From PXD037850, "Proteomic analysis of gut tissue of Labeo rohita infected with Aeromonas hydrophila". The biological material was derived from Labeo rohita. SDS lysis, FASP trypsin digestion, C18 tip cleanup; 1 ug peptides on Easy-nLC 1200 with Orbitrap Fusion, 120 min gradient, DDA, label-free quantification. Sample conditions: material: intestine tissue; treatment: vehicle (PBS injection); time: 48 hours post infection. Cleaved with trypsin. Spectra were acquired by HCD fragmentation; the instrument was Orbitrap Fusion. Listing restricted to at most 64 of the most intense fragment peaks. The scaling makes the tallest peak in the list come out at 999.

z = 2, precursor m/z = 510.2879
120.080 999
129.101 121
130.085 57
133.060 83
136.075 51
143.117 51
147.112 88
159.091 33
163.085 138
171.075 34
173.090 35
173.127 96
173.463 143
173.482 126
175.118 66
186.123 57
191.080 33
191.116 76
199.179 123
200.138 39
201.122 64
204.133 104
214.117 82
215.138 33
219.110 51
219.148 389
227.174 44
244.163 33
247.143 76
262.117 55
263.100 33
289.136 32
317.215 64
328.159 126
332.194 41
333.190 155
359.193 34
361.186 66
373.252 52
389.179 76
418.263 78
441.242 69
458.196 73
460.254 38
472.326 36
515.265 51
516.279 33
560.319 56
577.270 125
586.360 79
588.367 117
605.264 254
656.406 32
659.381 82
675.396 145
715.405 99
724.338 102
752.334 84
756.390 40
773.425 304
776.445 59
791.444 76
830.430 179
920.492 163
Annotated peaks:
120.08: imm(F)
129.10: y(1)-H2O
130.09: y(1)-NH3
147.11: y(1)
159.09: imm(W)
219.15: a(2)
247.14: b(2)
328.16: internal-NVN
333.19: y(2)
361.19: b(3)
441.24: internal-NVNI
460.25: b(4)
560.32: y(4)
659.38: y(5)
756.39: y(6)-NH3
773.43: y(6)
920.49: y(7)
Best hit: VFNVNIWK
Confidence in the match: 99%
Next best: none in contention
Modifications: none; Theoretical neutral mass: 1018.5600 Da; Precursor error: +1.2 ppm